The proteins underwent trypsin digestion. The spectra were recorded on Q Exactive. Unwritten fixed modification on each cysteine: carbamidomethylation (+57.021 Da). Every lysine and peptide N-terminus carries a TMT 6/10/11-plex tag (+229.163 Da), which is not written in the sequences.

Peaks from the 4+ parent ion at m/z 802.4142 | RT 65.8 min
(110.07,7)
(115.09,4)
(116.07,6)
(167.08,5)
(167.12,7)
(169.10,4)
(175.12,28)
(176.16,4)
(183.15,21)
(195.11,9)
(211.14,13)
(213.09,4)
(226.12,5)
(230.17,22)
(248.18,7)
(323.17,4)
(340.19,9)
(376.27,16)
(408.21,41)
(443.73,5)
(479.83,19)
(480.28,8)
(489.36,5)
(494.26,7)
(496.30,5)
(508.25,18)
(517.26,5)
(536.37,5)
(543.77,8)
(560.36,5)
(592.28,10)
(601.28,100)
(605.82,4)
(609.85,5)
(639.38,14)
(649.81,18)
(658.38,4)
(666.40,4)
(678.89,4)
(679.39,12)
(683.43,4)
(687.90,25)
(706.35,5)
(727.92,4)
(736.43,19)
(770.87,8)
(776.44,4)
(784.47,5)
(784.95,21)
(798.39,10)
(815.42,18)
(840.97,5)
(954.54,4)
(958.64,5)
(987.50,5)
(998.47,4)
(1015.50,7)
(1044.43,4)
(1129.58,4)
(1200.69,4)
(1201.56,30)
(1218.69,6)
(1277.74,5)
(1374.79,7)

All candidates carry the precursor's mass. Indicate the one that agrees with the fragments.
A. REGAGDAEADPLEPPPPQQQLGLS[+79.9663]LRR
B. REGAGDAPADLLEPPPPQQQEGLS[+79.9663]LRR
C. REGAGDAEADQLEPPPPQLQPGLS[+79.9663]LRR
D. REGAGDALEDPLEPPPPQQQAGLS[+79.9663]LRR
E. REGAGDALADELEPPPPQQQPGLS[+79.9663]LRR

A, that is, REGAGDAEADPLEPPPPQQQLGLS[+79.9663]LRR. Count the b and y ions that match: 12 for A, 4 for B, 9 for C, 4 for D and 4 for E.

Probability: 90%
Annotation:
* 175.12 = y1+
* 815.42 = b6+
* 408.21 = b6++
* 443.73 = b7++
* 1015.50 = b8+
* 508.25 = b8++
* 543.77 = b9++
* 1201.56 = b10+
* 601.28 = b10++
* 649.81 = b11++
* 706.35 = b12++
* 770.87 = b13++
* 683.43 = y6-H3PO4+
* 1277.74 = y11-H3PO4+
* 639.38 = y11-H3PO4++
* 1374.79 = y12-H3PO4+
* 687.90 = y12-H3PO4++
* 736.43 = y13-H3PO4++
* 784.95 = y14-H3PO4++
* 954.54 = y17-H3PO4++
* 798.39 = b6-NH3+
* 998.47 = b8-NH3+
* 592.28 = b10-H2O++
* 987.50 = a8+
* 167.12 = int. PP-CO
* 183.15 = int. PL-CO
* 195.11 = int. PP
* 211.14 = int. PL
* 213.09 = int. DP
* 226.12 = int. PQ
* 323.17 = int. PPQ
* 340.19 = int. PLE
* 230.17 = cleaved tag